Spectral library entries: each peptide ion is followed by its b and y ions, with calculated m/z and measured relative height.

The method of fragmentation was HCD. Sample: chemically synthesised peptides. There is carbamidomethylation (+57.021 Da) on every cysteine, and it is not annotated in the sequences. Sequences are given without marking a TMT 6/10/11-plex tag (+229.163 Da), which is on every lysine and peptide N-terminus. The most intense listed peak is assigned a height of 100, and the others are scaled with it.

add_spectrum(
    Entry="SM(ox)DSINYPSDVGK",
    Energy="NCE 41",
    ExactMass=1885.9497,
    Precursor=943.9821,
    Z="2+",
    peaks=[
    (1423.727,1,"y11+"),
    (1308.700,5,"y10+"),
    (1221.668,4,"y9+"),
    (1108.584,12,"y8+"),
    (1056.487,1,"b7+"),
    (994.541,21,"y7+"),
    (893.424,12,"b6+"),
    (831.477,100,"y6+"),
    (779.381,4,"b5+"),
    (734.425,13,"y5+"),
    (666.297,13,"b4+"),
    (647.393,18,"y4+"),
    (579.265,19,"b3+"),
    (532.366,85,"y3+"),
    (464.238,1,"b2+"),
    (433.297,78,"y2+"),
    (376.276,38,"y1+"),
    (317.202,38,"b1+")
]
)

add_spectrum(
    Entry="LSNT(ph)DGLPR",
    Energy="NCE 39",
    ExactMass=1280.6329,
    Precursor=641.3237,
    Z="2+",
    peaks=[
    (897.392,2,"b6+"),
    (840.370,2,"b5+"),
    (557.304,11,"y5+"),
    (544.329,10,"b3+"),
    (442.277,100,"y4+"),
    (430.286,9,"b2+"),
    (385.256,3,"y3+"),
    (343.254,20,"b1+"),
    (272.172,28,"y2+"),
    (175.119,19,"y1+")
]
)

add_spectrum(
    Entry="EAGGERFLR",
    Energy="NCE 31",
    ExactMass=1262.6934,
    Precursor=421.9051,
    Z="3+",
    peaks=[
    (905.495,4,"y8+"),
    (673.335,33,"b5+"),
    (591.373,3,"y4+"),
    (545.298,78,"b8++"),
    (544.293,74,"b4+"),
    (488.756,45,"b7++"),
    (487.271,52,"b3+"),
    (453.251,76,"y8++"),
    (435.271,65,"y3+"),
    (430.250,40,"b2+"),
    (417.733,11,"y7++"),
    (415.222,69,"b6++"),
    (389.222,4,"y6++"),
    (360.711,3,"y5++"),
    (359.213,46,"b1+"),
    (296.190,48,"y4++"),
    (288.203,25,"y2+"),
    (218.139,4,"y3++"),
    (175.119,100,"y1+")
]
)

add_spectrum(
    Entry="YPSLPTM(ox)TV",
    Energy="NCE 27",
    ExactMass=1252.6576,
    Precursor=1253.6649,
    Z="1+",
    peaks=[
    (1136.586,5,"b8+"),
    (1035.538,6,"b7+"),
    (888.503,7,"b6+"),
    (861.439,47,"y8+"),
    (787.455,2,"b5+"),
    (690.402,100,"b4+"),
    (677.354,5,"y6+"),
    (577.318,13,"b3+"),
    (564.270,27,"y5+"),
    (490.286,4,"b2+"),
    (467.217,1,"y4+"),
    (393.234,31,"b1+"),
    (366.169,1,"y3+")
]
)